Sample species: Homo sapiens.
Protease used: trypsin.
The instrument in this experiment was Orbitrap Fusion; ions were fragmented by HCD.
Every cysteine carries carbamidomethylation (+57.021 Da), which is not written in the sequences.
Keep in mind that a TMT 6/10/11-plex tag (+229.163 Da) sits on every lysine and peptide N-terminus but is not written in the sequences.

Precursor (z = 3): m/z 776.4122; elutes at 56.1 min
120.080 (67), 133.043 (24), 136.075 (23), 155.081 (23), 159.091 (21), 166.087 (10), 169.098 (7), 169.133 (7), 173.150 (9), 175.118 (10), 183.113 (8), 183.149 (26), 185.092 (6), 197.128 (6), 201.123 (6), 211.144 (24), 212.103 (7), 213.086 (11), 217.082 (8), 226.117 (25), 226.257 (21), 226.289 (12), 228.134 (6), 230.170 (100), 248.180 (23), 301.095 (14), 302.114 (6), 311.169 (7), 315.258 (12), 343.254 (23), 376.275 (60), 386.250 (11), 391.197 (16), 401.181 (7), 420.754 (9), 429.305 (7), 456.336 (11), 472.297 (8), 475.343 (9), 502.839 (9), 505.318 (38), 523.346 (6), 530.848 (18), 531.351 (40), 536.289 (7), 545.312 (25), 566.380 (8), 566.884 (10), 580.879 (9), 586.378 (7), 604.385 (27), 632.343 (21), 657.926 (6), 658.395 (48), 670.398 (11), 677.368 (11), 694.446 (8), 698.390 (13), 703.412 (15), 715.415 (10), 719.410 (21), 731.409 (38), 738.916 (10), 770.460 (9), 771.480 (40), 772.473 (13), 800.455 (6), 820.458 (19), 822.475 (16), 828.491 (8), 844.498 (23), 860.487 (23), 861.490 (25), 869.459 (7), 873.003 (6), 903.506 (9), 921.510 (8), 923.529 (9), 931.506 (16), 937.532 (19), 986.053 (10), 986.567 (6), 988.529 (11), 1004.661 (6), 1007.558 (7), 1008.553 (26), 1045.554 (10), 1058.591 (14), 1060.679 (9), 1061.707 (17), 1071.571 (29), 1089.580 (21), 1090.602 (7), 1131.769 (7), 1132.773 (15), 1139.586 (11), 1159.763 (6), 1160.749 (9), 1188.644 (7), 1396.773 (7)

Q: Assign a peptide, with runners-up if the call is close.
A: {"LLSDLCGTVMSTTDVEK": 0.99}

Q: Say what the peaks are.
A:
* 133.043 = immonium C(cam)
* 230.170 = whole tag
* 315.258 = a1
* 343.254 = b1
* 376.275 = y1
* 456.336 = b2
* 505.318 = y2
* 586.378 = y3-H2O
* 604.385 = y3
* 658.395 = b4
* 719.410 = y4
* 771.480 = b5
* 820.458 = y5
* 903.506 = y6-H2O
* 921.510 = y6
* 931.506 = b6
* 988.529 = b7
* 1071.571 = b8-H2O
* 1089.580 = b8
* 1139.586 = y8
* 1188.644 = b9

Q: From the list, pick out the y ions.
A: y1, y2, y3, y4, y5, y6 and y8.